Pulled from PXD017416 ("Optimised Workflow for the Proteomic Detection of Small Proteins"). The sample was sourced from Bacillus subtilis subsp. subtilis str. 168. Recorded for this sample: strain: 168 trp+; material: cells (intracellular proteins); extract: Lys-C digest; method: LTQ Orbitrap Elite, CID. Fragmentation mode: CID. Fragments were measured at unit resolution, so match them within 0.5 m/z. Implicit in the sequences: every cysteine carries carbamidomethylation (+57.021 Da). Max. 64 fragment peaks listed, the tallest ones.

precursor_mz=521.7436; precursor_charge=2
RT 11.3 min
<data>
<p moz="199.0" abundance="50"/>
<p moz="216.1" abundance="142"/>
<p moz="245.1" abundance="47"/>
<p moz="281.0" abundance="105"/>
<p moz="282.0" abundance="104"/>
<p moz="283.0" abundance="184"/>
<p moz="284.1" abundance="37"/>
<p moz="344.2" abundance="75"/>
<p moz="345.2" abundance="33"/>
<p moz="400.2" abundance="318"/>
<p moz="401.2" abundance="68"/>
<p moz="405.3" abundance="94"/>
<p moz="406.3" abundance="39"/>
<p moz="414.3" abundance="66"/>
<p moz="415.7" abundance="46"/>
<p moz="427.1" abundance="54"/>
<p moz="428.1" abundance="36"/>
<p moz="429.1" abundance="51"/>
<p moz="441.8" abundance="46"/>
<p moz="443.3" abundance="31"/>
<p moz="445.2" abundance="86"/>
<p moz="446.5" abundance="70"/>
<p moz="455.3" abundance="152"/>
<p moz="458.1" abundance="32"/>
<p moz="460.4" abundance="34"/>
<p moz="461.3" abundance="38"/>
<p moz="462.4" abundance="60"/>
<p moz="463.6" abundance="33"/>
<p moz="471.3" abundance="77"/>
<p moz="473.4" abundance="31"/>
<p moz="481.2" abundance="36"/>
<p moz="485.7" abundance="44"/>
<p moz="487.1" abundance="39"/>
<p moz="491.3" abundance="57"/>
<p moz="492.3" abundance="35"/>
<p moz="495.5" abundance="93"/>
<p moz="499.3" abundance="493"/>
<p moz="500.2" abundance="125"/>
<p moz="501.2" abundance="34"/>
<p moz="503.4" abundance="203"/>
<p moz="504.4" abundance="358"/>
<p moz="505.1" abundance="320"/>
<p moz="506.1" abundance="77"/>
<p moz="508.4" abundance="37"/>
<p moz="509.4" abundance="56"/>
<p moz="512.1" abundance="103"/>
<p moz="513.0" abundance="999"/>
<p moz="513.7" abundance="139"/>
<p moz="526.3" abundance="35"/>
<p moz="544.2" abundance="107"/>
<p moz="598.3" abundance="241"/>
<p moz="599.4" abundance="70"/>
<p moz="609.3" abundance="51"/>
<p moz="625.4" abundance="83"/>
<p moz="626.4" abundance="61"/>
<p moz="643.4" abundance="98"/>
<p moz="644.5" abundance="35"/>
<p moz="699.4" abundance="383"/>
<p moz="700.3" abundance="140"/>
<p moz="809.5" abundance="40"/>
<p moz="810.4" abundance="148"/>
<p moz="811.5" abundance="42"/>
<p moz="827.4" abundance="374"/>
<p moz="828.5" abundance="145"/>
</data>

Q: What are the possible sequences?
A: TNQTVVHED
Assignment confidence: 0.99
Could also be: -

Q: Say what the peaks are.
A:
  199.0 b2-NH3
  216.1 b2
  245.1 y2-H2O
  344.2 b3
  400.2 y3
  401.2 y3 13C
  405.3 y7-H2O^2
  427.1 b4-H2O
  445.2 b4
  455.3 b8^2
  481.2 y4-H2O
  499.3 y4
  500.2 y4 13C
  513.0 prec-H2O^2
  526.3 b5-H2O
  544.2 b5
  598.3 y5
  599.4 y5 13C
  625.4 b6-H2O
  643.4 b6
  644.5 b6 13C
  699.4 y6
  700.3 y6 13C
  809.5 y7-H2O
  810.4 y7-NH3
  811.5 y7-NH3 13C
  827.4 y7
  828.5 y7 13C

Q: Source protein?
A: Large ribosomal subunit protein uL30 (rpmD, P19947), residues 31 to 39.

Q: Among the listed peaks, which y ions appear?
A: y3, y4, y5, y6 and y7.

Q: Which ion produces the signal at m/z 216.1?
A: The ion observed at m/z 216.1 is b2. It represents the first 2 residues (TN), charge 1+.